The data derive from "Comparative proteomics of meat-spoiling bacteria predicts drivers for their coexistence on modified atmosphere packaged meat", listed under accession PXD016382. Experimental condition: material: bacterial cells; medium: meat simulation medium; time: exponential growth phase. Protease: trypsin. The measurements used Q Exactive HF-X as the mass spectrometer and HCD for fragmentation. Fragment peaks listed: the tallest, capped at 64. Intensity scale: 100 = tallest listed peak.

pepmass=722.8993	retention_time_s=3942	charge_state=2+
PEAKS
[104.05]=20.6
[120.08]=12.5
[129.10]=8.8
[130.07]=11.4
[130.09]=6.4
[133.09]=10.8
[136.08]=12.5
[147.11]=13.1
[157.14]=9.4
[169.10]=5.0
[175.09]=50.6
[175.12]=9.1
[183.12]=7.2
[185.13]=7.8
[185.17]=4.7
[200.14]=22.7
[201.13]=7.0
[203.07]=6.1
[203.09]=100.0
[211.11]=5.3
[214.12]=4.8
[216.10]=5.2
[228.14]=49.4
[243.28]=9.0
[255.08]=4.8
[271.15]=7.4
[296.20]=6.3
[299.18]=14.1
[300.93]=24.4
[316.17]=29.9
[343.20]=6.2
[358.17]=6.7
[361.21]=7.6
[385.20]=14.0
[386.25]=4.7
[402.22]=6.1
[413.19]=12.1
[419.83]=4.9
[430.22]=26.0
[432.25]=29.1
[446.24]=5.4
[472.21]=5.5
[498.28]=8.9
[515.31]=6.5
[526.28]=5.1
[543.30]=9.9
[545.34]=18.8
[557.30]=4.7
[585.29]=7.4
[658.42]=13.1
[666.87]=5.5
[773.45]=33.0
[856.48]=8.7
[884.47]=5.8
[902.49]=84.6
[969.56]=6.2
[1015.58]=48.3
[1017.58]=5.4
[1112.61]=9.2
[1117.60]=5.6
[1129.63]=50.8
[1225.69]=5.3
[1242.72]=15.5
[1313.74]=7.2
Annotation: 104.05 -> immonium M, 129.10 -> y1-H2O, 130.09 -> y1-NH3, 147.11 -> y1, 157.14 -> AL-CO internal, 175.09 -> a2, 185.13 -> AL internal, 200.14 -> LN-CO internal, 203.09 -> b2, 228.14 -> LN internal, 299.18 -> ALN internal, 316.17 -> b3, 343.20 -> y3-H2O, 358.17 -> IED internal, 361.21 -> y3, 402.22 -> a4, 413.19 -> b4-NH3, 430.22 -> b4, 432.25 -> y4, 472.21 -> NIED internal, 526.28 -> b5-NH3, 543.30 -> b5, 545.34 -> y5, 658.42 -> y6, 773.45 -> y7, 902.49 -> y8, 1015.58 -> y9, 1112.61 -> y10-NH3, 1129.63 -> y10, 1225.69 -> y11-NH3, 1242.72 -> y11, 1313.74 -> y12
Rank 1: MALNIEDIIAS[Formyl]VK [0.90]
Chemical formula: C63H109N15O21S
Error: +13.6 ppm
Share of listed intensity explained: 75%
Backbone bonds with an ion: 11 of 12
Order taken from the database: S11-V12